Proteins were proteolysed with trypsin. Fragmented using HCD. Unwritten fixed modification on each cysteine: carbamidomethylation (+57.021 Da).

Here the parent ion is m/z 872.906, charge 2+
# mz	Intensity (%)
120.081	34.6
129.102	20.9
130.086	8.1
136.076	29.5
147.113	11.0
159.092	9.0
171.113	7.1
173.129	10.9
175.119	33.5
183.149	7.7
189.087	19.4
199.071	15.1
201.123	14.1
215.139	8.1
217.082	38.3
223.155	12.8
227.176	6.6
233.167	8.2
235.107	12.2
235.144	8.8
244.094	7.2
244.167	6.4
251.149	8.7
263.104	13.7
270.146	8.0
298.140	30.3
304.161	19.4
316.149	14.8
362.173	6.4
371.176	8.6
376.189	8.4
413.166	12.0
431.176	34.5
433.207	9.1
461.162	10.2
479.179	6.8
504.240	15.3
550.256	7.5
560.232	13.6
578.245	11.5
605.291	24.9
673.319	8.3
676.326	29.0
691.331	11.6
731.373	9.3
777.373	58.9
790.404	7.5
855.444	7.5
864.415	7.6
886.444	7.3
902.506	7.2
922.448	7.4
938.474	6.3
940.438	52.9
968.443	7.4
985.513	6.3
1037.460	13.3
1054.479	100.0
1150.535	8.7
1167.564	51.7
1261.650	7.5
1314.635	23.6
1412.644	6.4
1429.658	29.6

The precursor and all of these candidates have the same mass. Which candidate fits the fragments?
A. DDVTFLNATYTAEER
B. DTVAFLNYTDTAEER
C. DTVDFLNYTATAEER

The answer is C, DTVDFLNYTATAEER.

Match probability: 99%
Assigned peaks: 120.081 = immonium F | 136.076 = immonium Y | 173.129 = int(TV-CO) | 175.119 = y1 | 189.087 = a2 | 199.071 = b2-H2O | 201.123 = int(TV) | 217.082 = b2 | 235.107 = int(DF-CO) | 263.104 = int(DF) | 298.140 = b3-H2O | 304.161 = y2 | 316.149 = b3 | 362.173 = int(VDF) | 376.189 = int(DFL) | 413.166 = b4-H2O | 431.176 = b4 | 433.207 = y3 | 504.240 = y4 | 560.232 = b5-H2O | 578.245 = b5 | 605.291 = y5 | 673.319 = b6-H2O | 676.326 = y6 | 691.331 = b6 | 777.373 = y7 | 940.438 = y8 | 968.443 = b8 | 1037.460 = y9-NH3 | 1054.479 = y9 | 1150.535 = y10-NH3 | 1167.564 = y10 | 1314.635 = y11 | 1412.644 = y12-NH3 | 1429.658 = y12